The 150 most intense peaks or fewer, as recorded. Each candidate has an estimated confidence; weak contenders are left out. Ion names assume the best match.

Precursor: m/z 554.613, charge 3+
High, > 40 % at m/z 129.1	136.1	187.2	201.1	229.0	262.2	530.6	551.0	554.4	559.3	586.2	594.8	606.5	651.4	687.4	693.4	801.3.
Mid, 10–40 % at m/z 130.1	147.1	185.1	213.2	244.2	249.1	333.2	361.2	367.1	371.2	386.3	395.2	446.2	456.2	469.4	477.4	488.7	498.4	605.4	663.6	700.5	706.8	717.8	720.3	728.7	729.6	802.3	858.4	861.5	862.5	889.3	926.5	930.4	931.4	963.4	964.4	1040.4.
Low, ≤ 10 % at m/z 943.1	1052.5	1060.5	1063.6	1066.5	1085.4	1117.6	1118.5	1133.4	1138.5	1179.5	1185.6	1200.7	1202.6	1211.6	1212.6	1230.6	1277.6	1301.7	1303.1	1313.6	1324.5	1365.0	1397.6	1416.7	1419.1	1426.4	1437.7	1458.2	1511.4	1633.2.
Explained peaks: y1+ = 147.1, y4+ = 477.4, y6+ = 605.4, y7+ = 720.3, y10+ = 963.4, y11+ = 1060.5, y11++ = 530.6, y12+ = 1117.6, y12++ = 559.3, y13++ = 594.8, y14+ = 1301.7, y14++ = 651.4, b3+ = 262.2, b4+ = 361.2, b14+ = 1185.6, y1-H2O+ = 129.1, y9-NH3+ = 889.3, b3-H2O+ = 244.2, b5-H2O+ = 456.2, a4+ = 333.2, a5+ = 446.2
First choice: GGFVLAGPGDADGASSRK, confident
Mods: none | Intensity explained: 31% | Protein match: Junctophilin-4 (Jph4, Q80WT0) | Precursor neutral mass: 1660.817 Da | Residues whose order the peaks leave open: G1-F3, G9-A11, G13-A14, S15-R17

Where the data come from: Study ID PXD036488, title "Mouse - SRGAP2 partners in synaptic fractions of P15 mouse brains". Taxonomy: Mus musculus. Sample conditions: strain: Swiss; material: brain synaptic membrane fraction; time: postnatal day 15; extract: co-immunoprecipitation, on-bead tryptic digest. Peptides were produced with trypsin as the protease. The peptide ions were fragmented by HCD; the mass spectrometer was Orbitrap Fusion. MS2 resolution: low (0.5 m/z tolerance).